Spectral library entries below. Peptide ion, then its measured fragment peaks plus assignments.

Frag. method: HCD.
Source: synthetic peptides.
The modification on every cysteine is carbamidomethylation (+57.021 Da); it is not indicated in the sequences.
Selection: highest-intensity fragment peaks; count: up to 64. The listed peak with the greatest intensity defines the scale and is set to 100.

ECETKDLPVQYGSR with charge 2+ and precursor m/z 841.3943
pic 102.0545 / 5 a1
pic 129.0657 / 5
pic 129.1022 / 13
pic 175.1182 / 6 y1
pic 230.1481 / 8 int. TK
pic 237.1724 / 3
pic 244.0768 / 4
pic 272.0688 / 21 b2-H2O
pic 274.1862 / 4
pic 290.0808 / 15 b2
pic 310.1026 / 5
pic 319.1718 / 8 y3
pic 320.9944 / 4
pic 328.1120 / 7
pic 372.2230 / 6
pic 375.9597 / 3
pic 396.4281 / 3
pic 401.1119 / 11 b3-H2O
pic 419.1204 / 7 b3
pic 439.2807 / 3
pic 476.1656 / 4
pic 482.2342 / 6 y4
pic 484.1486 / 4
pic 502.1586 / 10 b4-H2O
pic 520.1740 / 3 b4
pic 575.1525 / 3
pic 581.8142 / 4 y10++
pic 593.2710 / 3 y5-NH3
pic 608.7676 / 4
pic 610.2954 / 11 y5
pic 632.3364 / 7 y11++
pic 648.2723 / 4 b5
pic 687.8622 / 3 y12-H2O++
pic 696.8551 / 6 y12++
pic 741.3434 / 4
pic 745.2836 / 19 b6-H2O
pic 754.0078 / 4
pic 763.2891 / 11 b6
pic 776.8727 / 13 y13++
pic 789.3953 / 3 y7-NH3
pic 806.4156 / 100 y7
pic 823.3699 / 6
pic 823.8833 / 7
pic 830.3600 / 3
pic 832.3899 / 37 prec-H2O++
pic 834.7593 / 3
pic 858.3633 / 9 b7-H2O
pic 876.3696 / 11 b7
pic 898.1809 / 3
pic 919.4987 / 40 y8
pic 1017.5067 / 5 y9-NH3
pic 1034.5262 / 58 y9
pic 1034.7776 / 5
pic 1099.8182 / 4
pic 1162.6177 / 23 y10
pic 1245.5764 / 3
pic 1263.6792 / 17 y11
pic 1361.9094 / 3
pic 1392.6958 / 8 y12
pic 1393.7495 / 4
pic 1403.0325 / 3
pic 1460.2211 / 3
pic 1541.6562 / 3
pic 1579.1486 / 4
Conf.: confident

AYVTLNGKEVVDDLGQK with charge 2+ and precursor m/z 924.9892
pic 129.1023 / 20 y1-H2O
pic 130.0865 / 8 y1-NH3
pic 136.0757 / 16 imm Y
pic 147.1129 / 17 y1
pic 187.1433 / 9 int. TL-CO
pic 201.1235 / 18 int. VT
pic 207.1128 / 50 a2
pic 215.1393 / 7 int. TL
pic 235.1076 / 100 b2
pic 240.1333 / 7
pic 257.1608 / 8 y2-H2O
pic 258.1439 / 14 y2-NH3
pic 275.1721 / 9 y2
pic 283.1405 / 8
pic 289.1554 / 6
pic 296.1972 / 5
pic 315.1671 / 5 y3-NH3
pic 332.1927 / 41 y3
pic 334.1761 / 31 b3
pic 346.1763 / 8 int. YVT-H2O
pic 364.1876 / 6 int. YVT
pic 417.2135 / 37 b4-H2O
pic 428.2517 / 5 y4-NH3
pic 431.2275 / 8
pic 435.2236 / 38 b4
pic 445.2768 / 54 y4
pic 530.2973 / 17 b5-H2O
pic 548.3111 / 6 b5
pic 560.3038 / 32 y5
pic 643.3312 / 8
pic 651.3367 / 10 y12++
pic 675.3306 / 29 y6
pic 707.8775 / 7 y13++
pic 708.3813 / 8 y13++ 13C
pic 742.4048 / 5
pic 743.3674 / 5
pic 749.8962 / 8 y14-NH3++
pic 758.4033 / 21 y14++
pic 774.3987 / 29 y7
pic 799.4247 / 6 y15-NH3++
pic 807.9360 / 12 y15++
pic 856.4382 / 6 y8-NH3
pic 857.4059 / 8
pic 873.4666 / 23 y8
pic 907.4662 / 5
pic 915.9820 / 8 prec-H2O++
pic 916.4814 / 20 prec-NH3++
pic 970.4760 / 8
pic 976.5065 / 12 b9
pic 984.4970 / 7 y9-H2O
pic 1002.5074 / 32 y9
pic 1075.5721 / 9 b10
pic 1130.6130 / 9 y10
pic 1170.5966 / 8 y11-NH3
pic 1182.6075 / 8
pic 1187.6256 / 33 y11
pic 1284.6494 / 12 y12-NH3
pic 1301.6670 / 36 y12
pic 1404.7013 / 7 b13
pic 1405.7024 / 9 b13 13C
pic 1414.7528 / 14 y13
pic 1498.7859 / 6 y14-NH3
pic 1500.7446 / 6 b14-NH3
pic 1515.8020 / 18 y14
Conf.: confident

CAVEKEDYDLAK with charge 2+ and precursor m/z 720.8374
pic 129.1023 / 15 y1-H2O
pic 130.0862 / 6 y1-NH3
pic 133.0431 / 3 a1
pic 141.0658 / 4
pic 147.1129 / 30 y1
pic 200.1392 / 4 y2-H2O
pic 204.0800 / 19 a2
pic 218.1498 / 32 y2
pic 232.0750 / 49 b2
pic 240.1339 / 6
pic 303.1483 / 13 a3
pic 331.1434 / 55 b3
pic 331.2337 / 37 y3
pic 358.1795 / 3
pic 432.1900 / 4 a4
pic 446.2606 / 5 y4
pic 460.1858 / 27 b4
pic 491.2488 / 4 y8++
pic 495.3918 / 2
pic 547.2652 / 2
pic 555.7245 / 12 b9++
pic 555.7712 / 4 y9++
pic 573.3140 / 3
pic 588.2838 / 5 b5
pic 591.2404 / 3
pic 598.2701 / 4
pic 603.2638 / 3 b10-H2O++
pic 605.3035 / 26 y10++
pic 609.3242 / 25 y5
pic 612.2657 / 11 b10++
pic 640.8196 / 16 y11++
pic 647.7845 / 6 b11++
pic 666.8237 / 2
pic 675.3309 / 7
pic 675.8359 / 10
pic 698.3385 / 3
pic 699.3149 / 4 b6-H2O
pic 702.3572 / 3
pic 703.3183 / 4
pic 703.8193 / 4
pic 711.8321 / 47 prec-H2O++
pic 712.3260 / 100 prec-NH3++
pic 715.4321 / 3
pic 717.3249 / 10 b6
pic 724.3488 / 14 y6
pic 764.3506 / 2
pic 832.3503 / 24 b7
pic 835.3834 / 5 y7-H2O
pic 853.3937 / 31 y7
pic 893.3842 / 3
pic 964.4253 / 3
pic 981.4877 / 34 y8
pic 991.7362 / 2
pic 995.4138 / 5 b8
pic 1092.5270 / 3 y9-H2O
pic 1110.4341 / 27 b9
pic 1110.5316 / 37 y9
pic 1111.5541 / 19
pic 1205.5044 / 2 b10-H2O
pic 1209.6010 / 25 y10
pic 1223.5325 / 13 b10
pic 1276.5450 / 2 b11-H2O
pic 1294.5612 / 22 b11
pic 1312.5773 / 4
Conf.: confident

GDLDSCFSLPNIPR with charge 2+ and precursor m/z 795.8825
pic 120.0809 / 5 imm F
pic 127.0503 / 3
pic 133.0432 / 5 imm C(cam)
pic 145.0604 / 2 a2
pic 173.0557 / 5 b2
pic 175.1190 / 9 y1
pic 183.1126 / 2 int. SL-H2O
pic 201.1235 / 5 int. SL
pic 202.0831 / 2
pic 203.0663 / 4 int. DS
pic 212.1030 / 14 int. PN
pic 212.1375 / 3
pic 220.0735 / 1 int. SC-CO
pic 229.1180 / 11 int. DL
pic 235.1083 / 2 int. FS
pic 240.1344 / 4
pic 248.0699 / 7 int. SC
pic 254.0769 / 2
pic 254.1623 / 2 y2-H2O
pic 255.1451 / 17 y2-NH3
pic 258.1453 / 2 a3
pic 260.0878 / 3
pic 268.1295 / 2 b3-H2O
pic 272.1717 / 44 y2
pic 280.1110 / 4 int. CF-CO
pic 286.1409 / 6 b3
pic 288.0831 / 2
pic 297.1917 / 3
pic 298.1410 / 2 int. LDS-H2O
pic 304.1289 / 2
pic 308.1056 / 3 int. CF
pic 315.1661 / 2
pic 316.1509 / 3 int. LDS
pic 320.1242 / 2
pic 325.1869 / 14 int. LPN
pic 333.0851 / 3
pic 344.1465 / 3 int. DLD
pic 345.0864 / 6 int. DSC-H2O
pic 355.1621 / 3
pic 357.1048 / 2
pic 363.0962 / 4 int. DSC
pic 368.2285 / 3 y3-NH3
pic 375.1148 / 3
pic 377.1277 / 5 int. SCF-H2O
pic 383.1552 / 2 b4-H2O
pic 385.0841 / 2
pic 385.2556 / 5 y3
pic 395.1391 / 5 int. SCF
pic 401.1667 / 5 b4
pic 419.1538 / 2
pic 451.2189 / 2
pic 464.1586 / 3
pic 470.1866 / 3 b5-H2O
pic 482.2726 / 3 y4-NH3
pic 488.1985 / 3 b5
pic 499.2995 / 4 y4
pic 566.2503 / 1
pic 579.3250 / 8 y5-NH3
pic 596.3515 / 100 y5
pic 709.4357 / 17 y6
pic 943.5359 / 32 y8
pic 1103.5671 / 17 y9
pic 1190.5991 / 18 y10
pic 1305.6261 / 9 y11
Conf.: confident